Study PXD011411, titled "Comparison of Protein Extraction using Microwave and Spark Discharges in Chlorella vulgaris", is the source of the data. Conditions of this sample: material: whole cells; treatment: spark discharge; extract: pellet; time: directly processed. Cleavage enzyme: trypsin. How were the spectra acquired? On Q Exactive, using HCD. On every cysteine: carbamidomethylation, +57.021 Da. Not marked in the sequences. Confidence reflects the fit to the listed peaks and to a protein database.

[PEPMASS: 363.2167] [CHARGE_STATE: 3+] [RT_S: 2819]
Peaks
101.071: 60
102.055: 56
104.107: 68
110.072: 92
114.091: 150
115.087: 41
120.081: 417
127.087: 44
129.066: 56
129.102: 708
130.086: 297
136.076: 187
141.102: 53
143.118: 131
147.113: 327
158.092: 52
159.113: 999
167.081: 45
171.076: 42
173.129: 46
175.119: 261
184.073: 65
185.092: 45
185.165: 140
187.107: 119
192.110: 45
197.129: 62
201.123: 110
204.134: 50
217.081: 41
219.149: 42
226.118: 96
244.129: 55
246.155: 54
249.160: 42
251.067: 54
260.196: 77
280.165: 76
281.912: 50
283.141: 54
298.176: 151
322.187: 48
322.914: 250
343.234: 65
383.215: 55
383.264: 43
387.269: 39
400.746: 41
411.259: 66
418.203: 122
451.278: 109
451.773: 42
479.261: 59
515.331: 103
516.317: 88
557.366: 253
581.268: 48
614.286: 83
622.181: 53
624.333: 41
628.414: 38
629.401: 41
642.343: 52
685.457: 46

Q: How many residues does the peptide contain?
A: Number of residues: 10.

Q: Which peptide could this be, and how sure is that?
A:
1) SVTDKPSLIK - 99%

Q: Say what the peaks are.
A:
y1-H2O 129.102
y1-NH3 130.086
y1 147.113
a2 159.113
b2 187.107
y2 260.196
internal PSL-H2O 280.165
internal PSL 298.176
y6(2+) 343.234
y7(2+) 400.746
internal PSLI 411.259
y8(2+) 451.278
y5 557.366
y6 685.457

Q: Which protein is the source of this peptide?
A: transketolase (D9Q98_000621, A0A9D4TYF9), residues 282 to 291.